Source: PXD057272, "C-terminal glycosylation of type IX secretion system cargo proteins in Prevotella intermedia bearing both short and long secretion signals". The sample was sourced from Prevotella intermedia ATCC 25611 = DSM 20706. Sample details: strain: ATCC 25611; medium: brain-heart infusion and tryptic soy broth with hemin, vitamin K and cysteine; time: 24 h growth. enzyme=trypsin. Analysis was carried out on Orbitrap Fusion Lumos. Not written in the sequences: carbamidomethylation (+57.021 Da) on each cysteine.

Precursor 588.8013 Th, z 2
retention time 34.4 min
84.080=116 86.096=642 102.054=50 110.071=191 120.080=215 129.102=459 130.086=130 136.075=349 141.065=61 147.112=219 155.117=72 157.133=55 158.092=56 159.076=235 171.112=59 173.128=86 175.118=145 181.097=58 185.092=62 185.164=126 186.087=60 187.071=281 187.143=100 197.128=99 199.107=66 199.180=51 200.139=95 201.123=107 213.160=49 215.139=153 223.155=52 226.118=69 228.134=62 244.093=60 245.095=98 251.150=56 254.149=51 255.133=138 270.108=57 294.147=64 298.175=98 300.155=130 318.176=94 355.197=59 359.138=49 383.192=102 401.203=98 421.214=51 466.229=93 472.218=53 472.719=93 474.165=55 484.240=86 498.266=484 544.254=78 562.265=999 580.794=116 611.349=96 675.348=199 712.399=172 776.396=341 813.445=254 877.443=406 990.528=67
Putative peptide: N[Deamidated]ALTTLPM[Oxidation]GGGK
Certainty: probable, 90%
Alternatives: N[Deamidated]ALTTLP[Oxidation]MGGGK (outside chance, 5%)
Mass error: +2.1 ppm
Intensity explained: 65%
Measured neutral mass: 1175.588 Da
Order not fixed by the main ion series: N1-A2, P7-M8
Fragment ions (first sequence): 84.080 imm(K-NH3), 86.096 imm(L/I), 129.102 y1-H2O+, 130.086 y1-NH3+, 147.112 y1+, 159.076 a2+, 187.071 b2+, 187.143 internal LT-CO, 197.128 internal LT-H2O, 215.139 internal LT, 245.095 internal PM[Oxidation], 300.155 b3+, 318.176 y4+, 359.138 internal PM[Oxidation]GG, 383.192 b4-H2O+, 401.203 b4+, 484.240 b5-H2O+, 498.266 y6-CH4SO+, 562.265 y6+, 611.349 y7-CH4SO+, 675.348 y7+, 712.399 y8-CH4SO+, 776.396 y8+, 813.445 y9-CH4SO+, 877.443 y9+, 990.528 y10+